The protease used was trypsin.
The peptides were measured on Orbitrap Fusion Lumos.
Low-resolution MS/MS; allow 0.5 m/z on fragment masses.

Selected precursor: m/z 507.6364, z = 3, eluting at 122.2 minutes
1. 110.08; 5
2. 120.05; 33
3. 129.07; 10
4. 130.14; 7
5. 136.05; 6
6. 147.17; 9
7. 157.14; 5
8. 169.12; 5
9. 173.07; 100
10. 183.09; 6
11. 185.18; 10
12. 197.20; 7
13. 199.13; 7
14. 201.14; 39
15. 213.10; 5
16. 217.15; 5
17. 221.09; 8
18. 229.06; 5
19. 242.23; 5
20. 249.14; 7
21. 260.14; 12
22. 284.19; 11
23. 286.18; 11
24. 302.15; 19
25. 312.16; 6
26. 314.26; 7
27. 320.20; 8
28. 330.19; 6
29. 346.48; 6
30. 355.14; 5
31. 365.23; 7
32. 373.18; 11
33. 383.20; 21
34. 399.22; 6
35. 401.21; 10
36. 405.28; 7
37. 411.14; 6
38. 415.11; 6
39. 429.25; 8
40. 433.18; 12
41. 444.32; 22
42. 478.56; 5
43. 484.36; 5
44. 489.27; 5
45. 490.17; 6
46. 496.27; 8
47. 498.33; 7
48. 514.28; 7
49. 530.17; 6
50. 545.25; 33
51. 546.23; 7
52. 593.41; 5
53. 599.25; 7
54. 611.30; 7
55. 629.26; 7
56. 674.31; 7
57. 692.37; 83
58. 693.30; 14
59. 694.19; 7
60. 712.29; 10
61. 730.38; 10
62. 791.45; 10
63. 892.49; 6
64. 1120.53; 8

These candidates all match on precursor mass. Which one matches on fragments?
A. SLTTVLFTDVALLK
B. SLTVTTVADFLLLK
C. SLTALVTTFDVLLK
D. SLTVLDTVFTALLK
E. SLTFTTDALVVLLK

Which one? D, SLTVLDTVFTALLK.

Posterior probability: 0.99
Annotation: 147.17 [y1]; 260.14 [y2]; 444.32 [y4]; 545.25 [y5]; 692.37 [y6]; 791.45 [y7]; 892.49 [y8]; 1120.53 [y10]; 201.14 [b2]; 302.15 [b3]; 401.21 [b4]; 514.28 [b5]; 629.26 [b6]; 730.38 [b7]; 129.07 [y1-H2O]; 242.23 [y2-H2O]; 674.31 [y6-H2O]; 183.09 [b2-H2O]; 284.19 [b3-H2O]; 383.20 [b4-H2O]; 496.27 [b5-H2O]; 611.30 [b6-H2O]; 712.29 [b7-H2O]; 173.07 [a2]; 373.18 [y3 or a4]; 120.05 [imm F]; 546.23 [y5 iso1]; 693.30 [y6 iso1]